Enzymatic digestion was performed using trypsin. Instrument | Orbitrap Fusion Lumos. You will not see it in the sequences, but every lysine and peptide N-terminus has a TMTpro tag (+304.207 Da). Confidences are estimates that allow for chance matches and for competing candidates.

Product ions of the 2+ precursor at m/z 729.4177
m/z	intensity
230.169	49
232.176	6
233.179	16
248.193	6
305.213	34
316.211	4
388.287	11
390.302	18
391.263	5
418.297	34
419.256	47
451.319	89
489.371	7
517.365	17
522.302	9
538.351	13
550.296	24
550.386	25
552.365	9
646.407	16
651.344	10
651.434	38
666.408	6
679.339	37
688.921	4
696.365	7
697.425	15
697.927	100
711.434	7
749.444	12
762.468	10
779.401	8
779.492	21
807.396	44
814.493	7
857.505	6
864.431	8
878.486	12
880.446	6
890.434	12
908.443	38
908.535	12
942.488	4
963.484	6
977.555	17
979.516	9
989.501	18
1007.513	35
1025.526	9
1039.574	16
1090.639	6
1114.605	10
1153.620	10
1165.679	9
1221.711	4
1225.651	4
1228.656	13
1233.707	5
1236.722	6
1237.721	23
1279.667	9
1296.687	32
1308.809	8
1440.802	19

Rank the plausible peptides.
#1 NMEQTVK [very strong]

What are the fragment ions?
305.21 [cleaved tag], 391.26 [a1+], 419.26 [b1+], 451.32 [y1+], 522.30 [a2+], 550.30 [b2+], 550.39 [y2+], 651.34 [a3+], 651.43 [y3+], 679.34 [b3+], 762.47 [y4-NH3+], 779.40 [a4+], 779.49 [y4+], 807.40 [b4+], 880.45 [a5+], 890.43 [b5-H2O+], 908.44 [b5+], 908.54 [y5+], 979.52 [a6+], 989.50 [b6-H2O+], 1007.51 [b6+], 1039.57 [y6+]